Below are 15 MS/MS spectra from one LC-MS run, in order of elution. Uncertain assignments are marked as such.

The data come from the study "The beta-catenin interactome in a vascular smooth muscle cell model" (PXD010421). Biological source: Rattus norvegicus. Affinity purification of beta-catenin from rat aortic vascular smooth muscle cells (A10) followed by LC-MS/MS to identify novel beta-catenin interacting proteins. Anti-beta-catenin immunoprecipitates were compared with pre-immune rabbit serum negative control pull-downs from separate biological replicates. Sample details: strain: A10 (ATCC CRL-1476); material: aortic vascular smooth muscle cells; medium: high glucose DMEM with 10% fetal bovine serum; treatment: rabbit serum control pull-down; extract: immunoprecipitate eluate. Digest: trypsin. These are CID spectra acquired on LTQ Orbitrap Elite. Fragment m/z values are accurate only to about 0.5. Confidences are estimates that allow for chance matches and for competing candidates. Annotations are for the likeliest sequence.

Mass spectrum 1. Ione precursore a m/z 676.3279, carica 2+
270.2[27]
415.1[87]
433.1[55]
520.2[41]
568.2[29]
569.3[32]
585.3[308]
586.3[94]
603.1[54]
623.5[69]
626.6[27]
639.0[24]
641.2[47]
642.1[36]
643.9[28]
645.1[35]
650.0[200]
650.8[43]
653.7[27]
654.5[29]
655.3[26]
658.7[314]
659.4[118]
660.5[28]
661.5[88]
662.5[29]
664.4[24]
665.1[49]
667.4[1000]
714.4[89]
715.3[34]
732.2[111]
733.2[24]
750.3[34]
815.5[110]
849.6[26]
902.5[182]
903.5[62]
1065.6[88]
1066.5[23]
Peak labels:
585.3 → y5
714.4 → y6 +E
815.5 → y7 +T
902.5 → y8 +S
1065.6 → y9 +Y
270.2 → b2-NH3
520.2 → b4-NH3
750.3 → b6-NH3
667.4 → parent-H2O^2+
586.3 → y5 isotope
715.3 → y6 isotope
903.5 → y8 isotope
1066.5 → y9 isotope
Best match: [Carbamidomethyl]-QTYSTEPNNLK - 0.65

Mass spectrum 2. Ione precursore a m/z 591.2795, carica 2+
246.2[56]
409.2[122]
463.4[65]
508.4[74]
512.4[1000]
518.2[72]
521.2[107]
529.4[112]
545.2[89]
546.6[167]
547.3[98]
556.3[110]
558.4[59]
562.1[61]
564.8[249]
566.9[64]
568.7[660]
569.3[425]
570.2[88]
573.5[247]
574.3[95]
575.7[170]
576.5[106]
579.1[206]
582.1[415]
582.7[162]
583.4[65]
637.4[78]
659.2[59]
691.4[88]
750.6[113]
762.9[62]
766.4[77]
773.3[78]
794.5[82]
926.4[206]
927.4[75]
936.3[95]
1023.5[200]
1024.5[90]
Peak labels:
246.2 → y2 +VK
409.2 → y3 +Y
508.4 → y4 +V
637.4 → y5 +E
766.4 → y6 +E
926.4 → y7 +C[Carbamidomethyl]
1023.5 → y8 +P
512.4 → y8^2+
545.2 → b4
773.3 → b6 +EV
936.3 → b7 +Y
582.1 → parent-H2O^2+
927.4 → y7 isotope
1024.5 → y8 isotope
Best match: [Carbamidomethyl]-TPC[Carbamidomethyl]EEVYVK - 0.85
Elemental formula: C51H80N12O18S | Precursor mass error: +0.9 ppm | Bonds covered: 7 of 8

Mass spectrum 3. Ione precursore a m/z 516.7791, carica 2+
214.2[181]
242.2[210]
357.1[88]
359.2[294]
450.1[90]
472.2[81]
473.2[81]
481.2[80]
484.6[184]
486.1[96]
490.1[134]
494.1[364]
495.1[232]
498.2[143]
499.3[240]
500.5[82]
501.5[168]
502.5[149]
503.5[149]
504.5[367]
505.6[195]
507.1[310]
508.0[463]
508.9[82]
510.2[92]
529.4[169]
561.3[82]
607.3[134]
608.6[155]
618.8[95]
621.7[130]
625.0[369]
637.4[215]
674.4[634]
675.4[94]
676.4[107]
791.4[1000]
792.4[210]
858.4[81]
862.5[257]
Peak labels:
359.2 → y3 +AIR
529.4 → y5 +GI
676.4 → y6 +M[Oxidation]
791.4 → y7 +D
862.5 → y8 +A
242.2 → b2 +[Carbamidomethyl]-LA
357.1 → b3 +D
561.3 → b5 +M[Oxidation]G
674.4 → b6 +I
858.4 → b8 +AI
214.2 → a2
508.0 → parent-H2O^2+
675.4 → b6 isotope
792.4 → y7 isotope
Best match: [Carbamidomethyl]-LADM[Oxidation]GIAIR - 0.90
Elemental formula: C43H77N13O14S | Precursor mass error: +0.3 ppm | Bonds covered: 7 of 8 | Protein: RNA-splicing ligase RtcB homolog (Rtcb, Q6AYT3)

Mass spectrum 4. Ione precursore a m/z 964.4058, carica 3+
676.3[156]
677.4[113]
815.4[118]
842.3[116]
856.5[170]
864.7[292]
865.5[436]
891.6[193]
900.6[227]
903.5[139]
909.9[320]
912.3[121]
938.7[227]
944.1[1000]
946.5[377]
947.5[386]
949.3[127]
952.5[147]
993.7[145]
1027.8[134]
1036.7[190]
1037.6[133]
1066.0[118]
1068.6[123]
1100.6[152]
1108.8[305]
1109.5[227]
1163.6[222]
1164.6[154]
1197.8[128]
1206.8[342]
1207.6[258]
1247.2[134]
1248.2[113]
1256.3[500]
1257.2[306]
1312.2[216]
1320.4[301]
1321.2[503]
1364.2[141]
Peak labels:
676.3 → y6
1163.6 → y12
864.7 → b14^2+
900.6 → b15^2+ +A
1036.7 → b18^2+ +QGS
1108.8 → b20^2+ +GS
1206.8 → b22^2+ +PV
1256.3 → b23^2+ +V
1320.4 → b24^2+ +Q
1247.2 → b23-H2O^2+
815.4 → b13^2+ or b7-H2O
1164.6 → y12 isotope
Best match: SDEYNSHDEYTC[Carbamidomethyl]QVAQGSGSPVVQSF - 0.90
Elemental formula: C121H175N33O48S | Precursor mass error: -1.1 ppm | Bonds covered: 7 of 25

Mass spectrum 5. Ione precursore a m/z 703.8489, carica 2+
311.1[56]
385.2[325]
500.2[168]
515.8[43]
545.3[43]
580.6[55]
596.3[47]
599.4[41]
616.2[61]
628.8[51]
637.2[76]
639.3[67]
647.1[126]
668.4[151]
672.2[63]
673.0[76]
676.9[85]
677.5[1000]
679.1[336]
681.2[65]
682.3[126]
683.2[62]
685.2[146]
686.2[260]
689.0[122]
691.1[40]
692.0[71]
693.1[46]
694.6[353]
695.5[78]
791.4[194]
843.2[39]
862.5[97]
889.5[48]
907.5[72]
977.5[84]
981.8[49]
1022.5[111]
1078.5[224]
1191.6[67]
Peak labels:
385.2 → y3 +PLR
500.2 → y4 +D
791.4 → y7 +SGF
862.5 → y8 +A
977.5 → y9 +D
1078.5 → y10 +T
1191.6 → y11 +I
596.3 → y11^2+
647.1 → y12^2+ +T
545.3 → b5
616.2 → b6 +A
907.5 → b9 +SGF
1022.5 → b10 +D
311.1 → b3-H2O
685.2 → b7-H2O
889.5 → b9-H2O
694.6 → parent-H2O^2+
Best match: [Carbamidomethyl]-GTITDASGFDPLR - 0.65

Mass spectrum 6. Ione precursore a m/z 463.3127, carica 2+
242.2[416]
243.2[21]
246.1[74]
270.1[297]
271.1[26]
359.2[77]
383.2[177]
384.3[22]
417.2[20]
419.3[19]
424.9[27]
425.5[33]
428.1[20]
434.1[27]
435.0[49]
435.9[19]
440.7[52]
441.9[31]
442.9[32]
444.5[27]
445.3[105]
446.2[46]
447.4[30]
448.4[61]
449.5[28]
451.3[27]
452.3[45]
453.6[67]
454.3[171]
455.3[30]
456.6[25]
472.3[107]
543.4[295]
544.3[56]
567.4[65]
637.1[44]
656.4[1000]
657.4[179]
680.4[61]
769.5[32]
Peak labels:
246.1 → y2 +AR
359.2 → y3 +L
472.3 → y4 +L
543.4 → y5 +A
656.4 → y6 +I
769.5 → y7 +L
270.1 → b2 +[Carbamidomethyl]-VL
383.2 → b3 +I
567.4 → b5 +AL
680.4 → b6 +L
242.2 → a2
384.3 → b3 isotope
544.3 → y5 isotope
657.4 → y6 isotope
Best match: [Carbamidomethyl]-VLIALLAR - 0.85
Elemental formula: C43H80N12O10 | Precursor mass error: -1.3 ppm | Bonds covered: 6 of 7 | Protein: procollagen galactosyltransferase (Colgalt1, A6K9X0)

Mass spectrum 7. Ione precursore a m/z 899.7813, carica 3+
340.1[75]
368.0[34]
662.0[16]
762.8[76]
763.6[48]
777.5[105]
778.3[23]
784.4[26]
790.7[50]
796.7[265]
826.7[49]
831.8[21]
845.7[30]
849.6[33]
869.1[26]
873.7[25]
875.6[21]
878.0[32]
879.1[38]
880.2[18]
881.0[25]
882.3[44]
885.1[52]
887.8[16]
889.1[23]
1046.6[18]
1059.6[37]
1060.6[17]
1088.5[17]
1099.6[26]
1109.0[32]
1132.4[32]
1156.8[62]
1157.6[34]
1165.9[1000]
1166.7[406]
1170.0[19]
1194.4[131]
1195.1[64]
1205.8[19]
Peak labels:
1046.6 → y10
1059.6 → y20^2+
1165.9 → y22^2+ +PD
777.5 → y22^3+
368.0 → b2 +[Carbamidomethyl]-YF
340.1 → a2
Best match: [Carbamidomethyl]-YFPDGTVTWQVDGKPLTTGIETSK - 0.35

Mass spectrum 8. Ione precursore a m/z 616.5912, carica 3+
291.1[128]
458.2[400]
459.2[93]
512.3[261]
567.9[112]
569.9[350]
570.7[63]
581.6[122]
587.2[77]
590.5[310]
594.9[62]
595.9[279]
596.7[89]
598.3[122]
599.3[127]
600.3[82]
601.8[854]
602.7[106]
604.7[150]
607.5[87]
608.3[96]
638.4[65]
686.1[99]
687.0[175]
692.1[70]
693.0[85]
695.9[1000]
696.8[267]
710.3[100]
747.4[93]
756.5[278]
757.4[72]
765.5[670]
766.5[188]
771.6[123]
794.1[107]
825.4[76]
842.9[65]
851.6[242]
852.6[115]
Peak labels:
512.3 → y10^2+
569.9 → y11^2+ +D
747.4 → y14^2+ +PEE
710.3 → b6
825.4 → b7 +D
794.1 → b15^2+
851.6 → b16^2+ or y16-H2O^2+
Best match: QEPPEEDSPSSSAGM[Carbamidomethyl]DK - 0.10; alternatively QEPPEEDSPSSSAGMD[Carbamidomethyl]K - 0.10; alternatively QEPPEED[Carbamidomethyl]SPSSSAGMDK - 0.05
The fragments leave the site open.

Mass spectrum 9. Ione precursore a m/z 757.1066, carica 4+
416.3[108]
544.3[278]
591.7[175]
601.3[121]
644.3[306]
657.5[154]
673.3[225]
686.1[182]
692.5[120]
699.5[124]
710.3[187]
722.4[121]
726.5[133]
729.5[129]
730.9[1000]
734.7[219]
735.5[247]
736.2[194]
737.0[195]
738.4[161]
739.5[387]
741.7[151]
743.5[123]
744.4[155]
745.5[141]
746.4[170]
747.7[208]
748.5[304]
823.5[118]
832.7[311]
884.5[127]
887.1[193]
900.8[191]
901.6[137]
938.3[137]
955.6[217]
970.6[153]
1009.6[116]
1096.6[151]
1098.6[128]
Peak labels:
710.3 → y6
823.5 → y7 +L
1009.6 → y9 +GE
1096.6 → y10 +S
832.7 → b16^2+
900.8 → b17^2+ +H
Best match: ITSAVWGPLGEC[Carbamidomethyl]IIAGHESGELNQYSAK with a calcium ion in place of two protons (+37.947 Da); the site is not settled - 0.40

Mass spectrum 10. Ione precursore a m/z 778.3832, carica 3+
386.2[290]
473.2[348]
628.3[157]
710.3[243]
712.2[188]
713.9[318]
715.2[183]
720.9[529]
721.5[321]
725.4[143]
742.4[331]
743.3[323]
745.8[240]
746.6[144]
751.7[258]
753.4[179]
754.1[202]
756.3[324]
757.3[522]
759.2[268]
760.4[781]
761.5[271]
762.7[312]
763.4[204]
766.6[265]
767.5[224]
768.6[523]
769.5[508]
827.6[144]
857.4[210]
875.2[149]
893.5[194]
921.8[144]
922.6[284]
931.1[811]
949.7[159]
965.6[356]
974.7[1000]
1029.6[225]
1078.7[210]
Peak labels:
386.2 → y3 +PNR
473.2 → y4 +S
893.5 → y7 +LC[Carbamidomethyl]F
1078.7 → y9 +NA
710.3 → y12^2+ +DII
1029.6 → b9
628.3 → b11^2+ +II
720.9 → b13^2+ +NA
931.1 → b16^2+ +LC[Carbamidomethyl]F
974.7 → b17^2+ +S
965.6 → b17-H2O^2+
857.4 → b7 or b15^2+
Best match: [Carbamidomethyl]-HLYTLDGGDIINALC[Carbamidomethyl]FSPNR - 0.35

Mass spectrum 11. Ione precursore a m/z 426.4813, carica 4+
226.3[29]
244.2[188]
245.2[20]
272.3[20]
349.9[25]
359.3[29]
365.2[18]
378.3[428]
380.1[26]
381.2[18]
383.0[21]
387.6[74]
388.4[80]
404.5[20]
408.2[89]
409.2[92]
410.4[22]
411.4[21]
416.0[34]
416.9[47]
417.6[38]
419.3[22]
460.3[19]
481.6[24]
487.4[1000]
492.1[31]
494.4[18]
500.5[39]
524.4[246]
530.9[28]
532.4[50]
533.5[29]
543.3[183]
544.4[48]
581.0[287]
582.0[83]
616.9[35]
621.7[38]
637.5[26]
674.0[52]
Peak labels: nothing assigned
Best match: not identified

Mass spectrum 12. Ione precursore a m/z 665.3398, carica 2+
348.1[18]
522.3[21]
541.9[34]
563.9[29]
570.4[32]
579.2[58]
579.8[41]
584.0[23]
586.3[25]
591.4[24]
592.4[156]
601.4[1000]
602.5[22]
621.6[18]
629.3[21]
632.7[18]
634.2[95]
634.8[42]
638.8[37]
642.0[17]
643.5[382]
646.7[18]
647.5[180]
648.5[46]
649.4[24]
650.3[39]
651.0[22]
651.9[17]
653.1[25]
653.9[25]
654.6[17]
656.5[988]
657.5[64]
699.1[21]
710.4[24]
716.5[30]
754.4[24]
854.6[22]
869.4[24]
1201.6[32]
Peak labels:
716.5 → y7
869.4 → y8 +D[Cation:Ca]
348.1 → b3 +SFL
656.5 → parent-H2O^2+
Best match: SFLLDLLNATGK with a calcium ion in place of two protons (+37.947 Da) (unlocalised) - 0.35

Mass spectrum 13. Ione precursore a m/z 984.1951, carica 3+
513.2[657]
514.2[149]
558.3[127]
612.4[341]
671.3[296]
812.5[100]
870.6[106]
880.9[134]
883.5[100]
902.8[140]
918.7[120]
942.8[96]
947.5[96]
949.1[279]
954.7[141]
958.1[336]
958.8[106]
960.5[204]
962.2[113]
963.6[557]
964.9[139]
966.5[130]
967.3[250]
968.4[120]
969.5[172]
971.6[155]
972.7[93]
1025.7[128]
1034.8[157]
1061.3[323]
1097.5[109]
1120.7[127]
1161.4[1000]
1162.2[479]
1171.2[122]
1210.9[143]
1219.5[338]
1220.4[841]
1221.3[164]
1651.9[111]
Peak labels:
513.2 → y5
612.4 → y6 +V
812.5 → y8 +TV
883.5 → y9 +A
1097.5 → y11 +LT
558.3 → b6
671.3 → b7 +I
1034.8 → b20^2+
1120.7 → b22^2+ +AT
1219.5 → b24^2+ +VV
966.5 → y10-H2O
969.5 → y19-H2O^2+
918.7 → b18-H2O^2+
1025.7 → b20-H2O^2+
1061.3 → b21-H2O^2+
1161.4 → b23-H2O^2+
1210.9 → y12 or b24-H2O^2+
514.2 → y5 isotope
Best match: [Carbamidomethyl]-VGSAADIPINISETDLSLLTATVVPPSGR - 0.40

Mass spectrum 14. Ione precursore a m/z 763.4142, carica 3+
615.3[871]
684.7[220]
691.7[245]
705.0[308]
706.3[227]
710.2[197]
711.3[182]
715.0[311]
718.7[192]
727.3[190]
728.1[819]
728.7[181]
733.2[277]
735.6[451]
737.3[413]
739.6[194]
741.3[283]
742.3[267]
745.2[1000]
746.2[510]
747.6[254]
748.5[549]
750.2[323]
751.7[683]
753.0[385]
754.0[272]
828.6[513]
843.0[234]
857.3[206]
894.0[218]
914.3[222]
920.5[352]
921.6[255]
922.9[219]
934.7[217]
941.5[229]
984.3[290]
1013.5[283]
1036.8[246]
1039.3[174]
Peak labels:
615.3 → y6
920.5 → y9 +GTF
857.3 → b9
1013.5 → b11 +VG
828.6 → b17-H2O^2+
921.6 → y9 isotope
Best match: [Carbamidomethyl]-STGVALSIAVGLLEGTFPNTGAR - 0.30

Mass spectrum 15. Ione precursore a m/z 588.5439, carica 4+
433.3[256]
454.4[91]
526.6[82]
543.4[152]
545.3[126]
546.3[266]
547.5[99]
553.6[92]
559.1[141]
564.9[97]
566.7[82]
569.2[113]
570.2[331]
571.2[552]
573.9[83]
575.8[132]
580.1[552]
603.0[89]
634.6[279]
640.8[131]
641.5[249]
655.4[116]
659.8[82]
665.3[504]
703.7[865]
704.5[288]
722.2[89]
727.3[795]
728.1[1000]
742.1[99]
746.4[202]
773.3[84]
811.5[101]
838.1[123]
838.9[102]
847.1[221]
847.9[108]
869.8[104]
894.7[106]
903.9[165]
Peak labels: nothing assigned
Best match: no reliable match